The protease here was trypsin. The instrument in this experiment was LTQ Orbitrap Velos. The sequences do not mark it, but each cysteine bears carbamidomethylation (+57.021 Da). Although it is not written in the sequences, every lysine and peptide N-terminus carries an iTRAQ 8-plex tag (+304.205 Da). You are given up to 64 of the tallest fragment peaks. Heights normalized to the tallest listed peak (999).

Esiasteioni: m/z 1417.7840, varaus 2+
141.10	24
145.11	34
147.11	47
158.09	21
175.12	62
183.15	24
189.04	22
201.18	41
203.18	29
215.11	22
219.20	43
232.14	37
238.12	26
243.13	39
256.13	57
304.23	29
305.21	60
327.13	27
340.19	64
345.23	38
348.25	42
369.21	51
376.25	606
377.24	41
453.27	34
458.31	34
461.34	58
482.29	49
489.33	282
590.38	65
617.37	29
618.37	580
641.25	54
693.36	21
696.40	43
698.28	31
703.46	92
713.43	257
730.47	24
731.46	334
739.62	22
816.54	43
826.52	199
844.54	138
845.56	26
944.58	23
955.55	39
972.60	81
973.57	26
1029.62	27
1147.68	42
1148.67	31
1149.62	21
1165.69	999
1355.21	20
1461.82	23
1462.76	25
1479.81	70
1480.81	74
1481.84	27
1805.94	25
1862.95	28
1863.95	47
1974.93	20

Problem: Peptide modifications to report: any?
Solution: No, there is none to report.

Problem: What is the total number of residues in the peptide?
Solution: Residue count: 25.

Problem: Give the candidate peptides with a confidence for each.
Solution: AIELLQGPGGDQADPIELPSALLGR (99%)

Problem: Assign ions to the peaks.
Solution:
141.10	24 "?"
145.11	34 "?"
147.11	47 "?"
158.09	21 "y1-NH3"
175.12	62 "y1"
183.15	24 "?"
189.04	22 "?"
201.18	41 "?"
203.18	29 "?"
215.11	22 "y2-NH3"
219.20	43 "?"
232.14	37 "y2"
238.12	26 "int. PSA-H2O"
243.13	39 "int. IE"
256.13	57 "int. PSA"
304.23	29 "?"
305.21	60 "whole tag"
327.13	27 "int. PGGD"
340.19	64 "int. PIE"
345.23	38 "y3"
348.25	42 "a1"
369.21	51 "int. LPSA"
376.25	606 "b1"
377.24	41 "?"
453.27	34 "int. PIEL"
458.31	34 "y4"
461.34	58 "a2"
482.29	49 "int. PSALL"
489.33	282 "b2"
590.38	65 "a3"
617.37	29 "?"
618.37	580 "b3"
641.25	54 "?"
693.36	21 "?"
696.40	43 "y7-NH3"
698.28	31 "?"
703.46	92 "a4"
713.43	257 "y7"
730.47	24 "?"
731.46	334 "b4"
739.62	22 "?"
816.54	43 "a5"
826.52	199 "y8"
844.54	138 "b5"
845.56	26 "?"
944.58	23 "?"
955.55	39 "y9"
972.60	81 "b6"
973.57	26 "?"
1029.62	27 "b7"
1147.68	42 "y11-H2O"
1148.67	31 "y11-NH3"
1149.62	21 "?"
1165.69	999 "y11"
1355.21	20 "?"
1461.82	23 "y14-H2O"
1462.76	25 "?"
1479.81	70 "y14"
1480.81	74 "y14 13C"
1481.84	27 "?"
1805.94	25 "y18"
1862.95	28 "y19"
1863.95	47 "y19 13C"
1974.93	20 "?"

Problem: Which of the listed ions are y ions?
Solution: y1, y2, y3, y4, y7, y8, y9, y11, y14, y18 and y19.

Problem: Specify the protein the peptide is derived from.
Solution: Uncharacterized protein (PHATRDRAFT_49015, B7G975), residues 144 to 168.

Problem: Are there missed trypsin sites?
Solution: None.